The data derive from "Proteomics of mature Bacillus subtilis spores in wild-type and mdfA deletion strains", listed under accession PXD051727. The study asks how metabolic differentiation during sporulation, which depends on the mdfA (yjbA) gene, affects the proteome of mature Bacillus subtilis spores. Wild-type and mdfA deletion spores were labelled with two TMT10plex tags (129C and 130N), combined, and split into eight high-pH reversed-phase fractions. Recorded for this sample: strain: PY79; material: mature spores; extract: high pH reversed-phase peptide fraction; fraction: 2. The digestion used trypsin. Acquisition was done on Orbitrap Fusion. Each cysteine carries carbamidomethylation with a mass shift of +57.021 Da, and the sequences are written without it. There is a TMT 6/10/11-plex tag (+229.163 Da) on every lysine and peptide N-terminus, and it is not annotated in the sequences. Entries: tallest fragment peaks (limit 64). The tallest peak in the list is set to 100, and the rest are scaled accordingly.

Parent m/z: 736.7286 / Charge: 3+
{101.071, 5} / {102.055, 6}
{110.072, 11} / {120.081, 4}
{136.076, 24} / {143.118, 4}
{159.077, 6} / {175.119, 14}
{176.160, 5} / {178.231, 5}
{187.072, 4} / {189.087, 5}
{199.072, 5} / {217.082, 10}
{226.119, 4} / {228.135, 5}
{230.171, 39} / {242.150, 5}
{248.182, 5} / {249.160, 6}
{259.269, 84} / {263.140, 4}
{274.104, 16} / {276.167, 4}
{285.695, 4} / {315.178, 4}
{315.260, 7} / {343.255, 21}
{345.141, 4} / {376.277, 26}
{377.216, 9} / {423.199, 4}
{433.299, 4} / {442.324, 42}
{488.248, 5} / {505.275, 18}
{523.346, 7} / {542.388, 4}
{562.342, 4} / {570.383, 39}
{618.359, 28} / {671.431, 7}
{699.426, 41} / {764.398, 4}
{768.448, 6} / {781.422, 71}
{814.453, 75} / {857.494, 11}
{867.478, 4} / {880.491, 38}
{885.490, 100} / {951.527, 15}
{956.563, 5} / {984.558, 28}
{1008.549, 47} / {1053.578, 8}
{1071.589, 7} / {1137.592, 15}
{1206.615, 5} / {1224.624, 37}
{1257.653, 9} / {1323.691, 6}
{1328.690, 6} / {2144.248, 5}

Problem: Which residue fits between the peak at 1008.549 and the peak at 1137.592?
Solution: Difference 129.043, in line with glutamate (E) (residue mass 129.043).

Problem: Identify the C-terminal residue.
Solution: Arginine, written R.

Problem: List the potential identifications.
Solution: LVQEN(+0.98)AVSEGAVYIQTTR - confident

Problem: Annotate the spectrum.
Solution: 175.119: y1; 276.167: y2; 377.216: y3; 505.275: y4; 618.359: y5; 781.422: y6; 880.491: y7; 951.527: y8; 1008.549: y9; 1137.592: y10; 1224.624: y11; 1323.691: y12; 343.255: b1; 442.324: b2; 570.383: b3; 699.426: b4; 814.453: b5; 885.490: b6; 984.558: b7; 1071.589: b8; 1257.653: b10; 1328.690: b11; 488.248: y4-NH3; 764.398: y6-NH3; 1206.615: y11-H2O; 867.478: b6-H2O; 1053.578: b8-H2O; 315.260: a1; 542.388: a3; 671.431: a4; 857.494: a6; 956.563: a7; 159.077: int. N(+0.98)A-CO; 187.072: int. N(+0.98)A; 189.087: int. SE-CO; 199.072: int. SE-H2O; 217.082: int. SE; 228.135: int. VQ; 242.150: int. IQ; 263.140: int. VY; 274.104: int. SEG; 345.141: int. SEGA; 101.071: immonium Q; 102.055: immonium E; 136.076: immonium Y; 230.171: cleaved tag